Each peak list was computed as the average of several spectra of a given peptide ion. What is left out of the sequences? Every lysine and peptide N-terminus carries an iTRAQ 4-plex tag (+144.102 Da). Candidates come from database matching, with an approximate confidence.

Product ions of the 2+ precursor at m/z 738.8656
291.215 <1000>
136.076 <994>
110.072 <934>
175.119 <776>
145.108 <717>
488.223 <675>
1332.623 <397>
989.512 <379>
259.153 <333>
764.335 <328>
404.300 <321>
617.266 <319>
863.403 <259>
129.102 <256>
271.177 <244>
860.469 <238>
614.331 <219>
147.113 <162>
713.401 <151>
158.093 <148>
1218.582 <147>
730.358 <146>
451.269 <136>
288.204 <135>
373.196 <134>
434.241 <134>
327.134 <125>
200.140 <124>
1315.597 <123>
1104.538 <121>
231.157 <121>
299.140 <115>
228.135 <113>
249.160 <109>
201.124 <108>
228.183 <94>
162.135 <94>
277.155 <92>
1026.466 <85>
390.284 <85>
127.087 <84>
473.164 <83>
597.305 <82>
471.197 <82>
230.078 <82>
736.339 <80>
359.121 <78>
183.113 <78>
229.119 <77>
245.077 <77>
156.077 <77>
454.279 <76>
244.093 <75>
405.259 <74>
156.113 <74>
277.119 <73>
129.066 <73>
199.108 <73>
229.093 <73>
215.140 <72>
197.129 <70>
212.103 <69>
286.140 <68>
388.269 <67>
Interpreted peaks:
175.119,y1
288.204,y2
451.269,y3
614.331,y4
713.401,y5
860.469,y6
989.512,y7
1104.538,y8
1218.582,y9
259.153,b1
373.196,b2
488.223,b3
617.266,b4
764.335,b5
863.403,b6
1026.466,b7
158.093,y1-17
271.177,y2-17
434.241,y3-17
597.305,y4-17
471.197,b3-17
231.157,a1
736.339,a5
730.358,p-17(2+)
230.078,int. ND
245.077,int. DE
249.160,int. YL-28
277.119,int. EF
277.155,int. YL
299.140,int. YY-28
327.134,int. YY
359.121,int. NDE
136.076,immonium Y
145.108,cleaved tag
Leading candidate: NNDEFVYYLR 0.99
Calculated mass: 1475.7167 Da | Matched intensity: 61% | Backbone bonds with an ion: 9 of 9 | Order taken from the database: none

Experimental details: The sample derives from Plasmodium falciparum. The data were collected using HCD fragmentation.